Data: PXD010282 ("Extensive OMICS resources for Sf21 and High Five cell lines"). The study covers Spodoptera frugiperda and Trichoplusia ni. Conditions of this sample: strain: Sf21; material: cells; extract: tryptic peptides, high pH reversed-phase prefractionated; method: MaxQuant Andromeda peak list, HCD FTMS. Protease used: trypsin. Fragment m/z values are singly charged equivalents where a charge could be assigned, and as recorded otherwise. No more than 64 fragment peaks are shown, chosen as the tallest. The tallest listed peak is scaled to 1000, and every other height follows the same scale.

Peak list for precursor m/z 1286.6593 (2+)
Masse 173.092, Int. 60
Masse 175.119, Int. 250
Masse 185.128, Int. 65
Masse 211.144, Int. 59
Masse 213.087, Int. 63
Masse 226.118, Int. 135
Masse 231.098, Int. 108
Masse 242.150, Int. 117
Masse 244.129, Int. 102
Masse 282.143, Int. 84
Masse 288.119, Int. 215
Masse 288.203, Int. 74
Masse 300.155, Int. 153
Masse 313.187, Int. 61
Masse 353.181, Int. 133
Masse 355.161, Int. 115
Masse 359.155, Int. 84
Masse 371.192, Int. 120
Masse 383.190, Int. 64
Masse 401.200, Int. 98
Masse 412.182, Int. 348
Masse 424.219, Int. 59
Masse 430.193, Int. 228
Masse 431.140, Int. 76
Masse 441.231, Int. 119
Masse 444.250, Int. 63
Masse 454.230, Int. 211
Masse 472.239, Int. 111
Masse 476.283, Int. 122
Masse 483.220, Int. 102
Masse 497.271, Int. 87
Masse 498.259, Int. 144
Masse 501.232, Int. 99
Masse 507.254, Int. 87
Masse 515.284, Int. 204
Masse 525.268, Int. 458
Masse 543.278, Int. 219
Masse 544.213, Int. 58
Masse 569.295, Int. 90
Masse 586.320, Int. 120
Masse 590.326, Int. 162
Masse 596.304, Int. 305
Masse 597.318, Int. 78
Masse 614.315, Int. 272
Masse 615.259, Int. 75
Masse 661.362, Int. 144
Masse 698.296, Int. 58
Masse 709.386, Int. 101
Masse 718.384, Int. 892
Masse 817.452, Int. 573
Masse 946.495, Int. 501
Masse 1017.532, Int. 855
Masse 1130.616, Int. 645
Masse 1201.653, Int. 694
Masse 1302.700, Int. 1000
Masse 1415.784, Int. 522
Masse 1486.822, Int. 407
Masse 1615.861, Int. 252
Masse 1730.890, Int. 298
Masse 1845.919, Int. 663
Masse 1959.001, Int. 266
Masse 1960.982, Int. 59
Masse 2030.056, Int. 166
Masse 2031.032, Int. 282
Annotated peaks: [(175.119, "y1+"), (288.203, "y2+"), (476.283, "y4+"), (590.326, "y5+"), (661.362, "y6+"), (718.384, "y7+"), (817.452, "y8+"), (946.495, "y9+"), (1017.532, "y10+"), (1130.616, "y11+"), (1201.653, "y12+"), (1302.700, "y13+"), (1415.784, "y14+"), (1486.822, "y15+"), (1615.861, "y16+"), (1730.890, "y17+"), (1845.919, "y18+"), (1959.001, "y19+"), (2030.056, "y20+"), (244.129, "b3+"), (430.193, "b5+"), (543.278, "b6+"), (614.315, "b7+"), (226.118, "b3-H2O+"), (355.161, "b4-H2O+"), (412.182, "b5-H2O+"), (525.268, "b6-H2O+"), (596.304, "b7-H2O+"), (709.386, "b8-H2O+"), (515.284, "a6+"), (586.320, "a7+"), (173.092, "internal-AT"), (185.128, "internal-IA"), (213.087, "internal-TE-H2O"), (231.098, "internal-TE"), (242.150, "internal-GIA"), (282.143, "internal-EGI-H2O"), (288.119, "internal-TEG"), (300.155, "internal-EGI"), (359.155, "internal-ATEG"), (371.192, "internal-EGIA"), (401.200, "internal-TEGI"), (431.140, "internal-DDEA")]
Leading candidate: AATEGIAIDDEALTALAEVGANSTLR [high]
Modifications: none
Calculated mass: 2571.3028 Da
Matched intensity: 85%
Bond coverage: 21 of 25
Neutral mass: 2571.304 Da